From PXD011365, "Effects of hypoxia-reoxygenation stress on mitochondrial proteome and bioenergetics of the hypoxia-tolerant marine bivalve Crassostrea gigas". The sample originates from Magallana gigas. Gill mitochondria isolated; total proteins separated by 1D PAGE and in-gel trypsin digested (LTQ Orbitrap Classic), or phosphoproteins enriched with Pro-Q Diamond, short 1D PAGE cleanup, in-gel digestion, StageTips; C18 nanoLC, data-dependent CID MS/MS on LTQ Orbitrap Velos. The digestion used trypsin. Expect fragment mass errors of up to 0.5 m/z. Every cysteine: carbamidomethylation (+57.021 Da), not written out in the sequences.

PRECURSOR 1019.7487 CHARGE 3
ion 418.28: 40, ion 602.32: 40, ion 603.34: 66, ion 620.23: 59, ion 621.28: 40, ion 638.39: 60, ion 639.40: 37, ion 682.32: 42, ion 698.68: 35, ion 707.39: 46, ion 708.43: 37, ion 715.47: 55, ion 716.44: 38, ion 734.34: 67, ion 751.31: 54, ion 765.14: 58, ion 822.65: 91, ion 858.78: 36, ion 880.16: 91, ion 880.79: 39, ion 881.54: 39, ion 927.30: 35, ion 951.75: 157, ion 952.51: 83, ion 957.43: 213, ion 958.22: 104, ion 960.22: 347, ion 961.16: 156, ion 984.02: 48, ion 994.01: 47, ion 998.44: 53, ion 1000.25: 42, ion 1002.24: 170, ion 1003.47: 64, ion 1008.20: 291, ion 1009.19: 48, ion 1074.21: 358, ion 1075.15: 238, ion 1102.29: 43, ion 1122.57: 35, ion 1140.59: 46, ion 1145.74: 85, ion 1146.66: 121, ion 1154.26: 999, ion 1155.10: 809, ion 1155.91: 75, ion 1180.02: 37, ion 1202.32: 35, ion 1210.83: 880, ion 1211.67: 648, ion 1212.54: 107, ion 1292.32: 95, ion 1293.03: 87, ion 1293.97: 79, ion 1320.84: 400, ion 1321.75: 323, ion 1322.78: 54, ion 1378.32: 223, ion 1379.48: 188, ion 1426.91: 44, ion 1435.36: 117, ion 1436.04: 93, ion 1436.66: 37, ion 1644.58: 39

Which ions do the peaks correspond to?
- 682.32: y6
- 707.39: y12^2
- 880.16: y15^2 +DDD
- 960.22: y16^2 +C
- 1074.21: y18^2 +DI
- 1154.26: y19^2 +C
- 1210.83: y20^2 +I
- 1292.32: y21^2 +Y
- 1320.84: y22^2 +G
- 1435.36: y24^2 +ND
- 957.43: y24^3
- 418.28: b4
- 638.39: b6 +GY
- 751.31: b7 +I
- 1644.58: b14
- 620.23: b6-H2O
- 734.34: b7-NH3
- 1122.57: b10-NH3
- 822.65: y14^2 or b14^2
- 1378.32: y23^2 or b23^2

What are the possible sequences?
STNDGYICDICDDDQCSKEVYSEGVK, 99%

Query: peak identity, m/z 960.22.
The peak at m/z 960.22 is assigned to y16^2, which represents the last 16 residues (CDDDQCSKEVYSEGVK), charge 2+.

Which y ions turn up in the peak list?
y6, y12, y15, y16, y18, y19, y20, y21, y22 and y24.